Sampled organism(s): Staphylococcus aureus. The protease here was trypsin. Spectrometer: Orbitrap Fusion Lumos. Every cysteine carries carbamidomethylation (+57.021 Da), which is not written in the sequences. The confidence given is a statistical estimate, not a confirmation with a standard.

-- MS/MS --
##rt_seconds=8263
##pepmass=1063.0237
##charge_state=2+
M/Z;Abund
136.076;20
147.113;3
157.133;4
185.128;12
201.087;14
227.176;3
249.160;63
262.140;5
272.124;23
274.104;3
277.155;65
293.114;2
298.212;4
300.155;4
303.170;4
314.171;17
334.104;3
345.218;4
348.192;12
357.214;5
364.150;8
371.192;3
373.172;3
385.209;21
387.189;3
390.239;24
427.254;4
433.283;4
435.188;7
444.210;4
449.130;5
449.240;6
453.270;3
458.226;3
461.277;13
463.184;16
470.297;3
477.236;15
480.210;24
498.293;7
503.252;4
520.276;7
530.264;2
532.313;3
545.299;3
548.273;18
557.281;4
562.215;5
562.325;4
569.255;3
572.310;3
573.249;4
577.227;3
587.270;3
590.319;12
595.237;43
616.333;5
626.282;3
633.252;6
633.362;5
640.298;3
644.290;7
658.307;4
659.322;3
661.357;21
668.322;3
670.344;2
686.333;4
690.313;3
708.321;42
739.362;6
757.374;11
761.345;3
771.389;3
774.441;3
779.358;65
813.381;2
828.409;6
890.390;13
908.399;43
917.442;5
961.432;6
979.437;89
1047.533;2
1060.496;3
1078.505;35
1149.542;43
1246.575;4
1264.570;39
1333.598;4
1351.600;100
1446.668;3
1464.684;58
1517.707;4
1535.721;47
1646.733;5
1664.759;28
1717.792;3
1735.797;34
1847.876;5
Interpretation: YIIAEALSDAVAEALDW[+31.9898]DK
P(correct): 0.90
Mods: dioxidation on W17
Elemental formula: C95H145N21O34
Calculated monoisotopic mass: 2124.0263 Da
Precursor mass error: +3.1 ppm
Cleavages seen: 17 of 18
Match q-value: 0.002
Residues whose order the peaks leave open: Y1-I2
Assigned peaks:
Imm-Y: 136.076
y1: 147.113
int IA-CO: 157.133
int IA: 185.128
int AE: 201.087
int II: 227.176
a2: 249.160
y2: 262.140
int AEA: 272.124
int SDA: 274.104
b2: 277.155
int IIA: 298.212
int VAE: 300.155
int IAE: 314.171
int DW[+31.9898]: 334.104
int AVAE: 371.192
int SDAV: 373.172
int IAEA: 385.209
int ALSD: 387.189
b3: 390.239
int IIAE: 427.254
a4: 433.283
int DW[+31.9898]D: 449.130
b4: 461.277
y3-NH3: 463.184
y3: 480.210
int LDW[+31.9898]D: 562.215
a5: 562.325
b5-H2O: 572.310
y4-H2O: 577.227
b5: 590.319
y4: 595.237
a6: 633.362
b6: 661.357
y5-H2O: 690.313
y5: 708.321
y6-H2O: 761.345
b7: 774.441
y6: 779.358
y7-H2O: 890.390
y7: 908.399
y8-H2O: 961.432
y8: 979.437
b10: 1047.533
y9-H2O: 1060.496
y9: 1078.505
y10: 1149.542
y11: 1264.570
y12-H2O: 1333.598
y12: 1351.600
y13-H2O: 1446.668
y13: 1464.684
y14-H2O: 1517.707
y14: 1535.721
y15: 1664.759
y16-H2O: 1717.792
y16: 1735.797